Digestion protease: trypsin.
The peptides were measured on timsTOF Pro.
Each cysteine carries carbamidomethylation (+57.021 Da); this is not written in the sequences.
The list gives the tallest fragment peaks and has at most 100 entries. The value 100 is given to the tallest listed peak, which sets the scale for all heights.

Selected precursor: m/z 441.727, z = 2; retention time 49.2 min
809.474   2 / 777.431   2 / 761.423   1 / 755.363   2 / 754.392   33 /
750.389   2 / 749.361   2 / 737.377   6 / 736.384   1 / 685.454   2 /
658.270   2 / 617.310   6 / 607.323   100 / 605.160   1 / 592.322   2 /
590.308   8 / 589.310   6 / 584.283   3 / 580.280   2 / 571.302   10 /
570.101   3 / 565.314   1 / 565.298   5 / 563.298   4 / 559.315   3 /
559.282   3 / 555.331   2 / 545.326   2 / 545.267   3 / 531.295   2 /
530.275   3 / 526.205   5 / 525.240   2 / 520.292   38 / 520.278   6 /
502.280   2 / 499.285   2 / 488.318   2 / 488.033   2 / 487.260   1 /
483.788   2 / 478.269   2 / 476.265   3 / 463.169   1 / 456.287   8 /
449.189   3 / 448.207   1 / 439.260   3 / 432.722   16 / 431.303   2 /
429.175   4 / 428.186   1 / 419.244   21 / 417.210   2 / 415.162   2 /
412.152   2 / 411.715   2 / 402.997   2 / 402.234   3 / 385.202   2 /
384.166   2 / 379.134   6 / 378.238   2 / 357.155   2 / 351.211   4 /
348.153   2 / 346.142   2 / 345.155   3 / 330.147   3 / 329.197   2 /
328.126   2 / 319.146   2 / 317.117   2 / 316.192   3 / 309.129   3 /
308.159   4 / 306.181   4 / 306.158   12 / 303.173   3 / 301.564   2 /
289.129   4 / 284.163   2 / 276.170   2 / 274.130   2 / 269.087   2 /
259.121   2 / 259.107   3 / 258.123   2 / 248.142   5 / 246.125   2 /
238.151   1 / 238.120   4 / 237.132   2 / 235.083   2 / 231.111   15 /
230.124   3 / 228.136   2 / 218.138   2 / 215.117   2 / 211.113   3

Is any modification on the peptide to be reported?
No, none to report.

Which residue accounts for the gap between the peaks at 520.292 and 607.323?
The residue mass of serine (S) is 87.032, which matches the gap of 87.031.

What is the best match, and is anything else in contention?
QFSTLMR
Posterior probability: 99%
Close rivals: none close

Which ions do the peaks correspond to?
m/z 306.158: y2
m/z 419.244: y3
m/z 520.292: y4
m/z 607.323: y5
m/z 754.392: y6
m/z 502.280: y4-18
m/z 589.310: y5-18
m/z 736.384: y6-18
m/z 258.123: b2-18
m/z 259.107: b2-17
m/z 345.155: b3-18
m/z 346.142: b3-17
m/z 559.282: b5-18
m/z 248.142: a2
m/z 432.722: precursor-18^2

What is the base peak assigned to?
m/z: 607.323 | Ion: y5 | Description: the last 5 residues (STLMR), charge 1+

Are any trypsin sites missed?
Missed sites: 0.

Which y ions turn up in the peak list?
y2, y3, y4, y5 and y6.